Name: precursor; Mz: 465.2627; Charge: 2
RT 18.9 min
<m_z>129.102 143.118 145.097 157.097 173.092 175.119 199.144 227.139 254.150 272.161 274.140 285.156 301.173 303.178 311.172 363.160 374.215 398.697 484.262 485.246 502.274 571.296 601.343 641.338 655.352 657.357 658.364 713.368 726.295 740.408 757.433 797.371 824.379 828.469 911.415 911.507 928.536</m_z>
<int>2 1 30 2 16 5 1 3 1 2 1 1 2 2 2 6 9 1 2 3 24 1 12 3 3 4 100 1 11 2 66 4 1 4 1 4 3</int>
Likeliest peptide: TAVGVQAQR, confident
Chemical formula: C38H68N14O13; Theoretical neutral mass: 928.5090 Da; Bond coverage: 8 of 8; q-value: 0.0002; From protein: Voltage-dependent calcium channel gamma-like subunit (TMEM37, Q8WXS4); Residues: 2-10; Taxon: Homo sapiens
Peak labels:
internal-VG-28	129.102
a2	145.097
internal-VG	157.097
b2	173.092
y1	175.119
b3-18	254.150
b3	272.161
internal-GVQ	285.156
y5^2	301.173
y2	303.178
b4-18	311.172
y3	374.215
y4-18	484.262
y4-17	485.246
y4	502.274
y5	601.343
y6-17	641.338
y6	658.364
y7-17	740.408
y7	757.433
y8	828.469

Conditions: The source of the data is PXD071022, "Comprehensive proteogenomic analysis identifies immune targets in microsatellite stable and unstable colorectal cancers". This sample is of Homo sapiens origin. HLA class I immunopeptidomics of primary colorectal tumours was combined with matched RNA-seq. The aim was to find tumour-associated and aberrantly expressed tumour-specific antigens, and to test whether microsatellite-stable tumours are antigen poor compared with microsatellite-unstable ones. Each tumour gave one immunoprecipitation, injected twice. The experiment did not involve protease digestion of the sample. The data come from Orbitrap Ascend.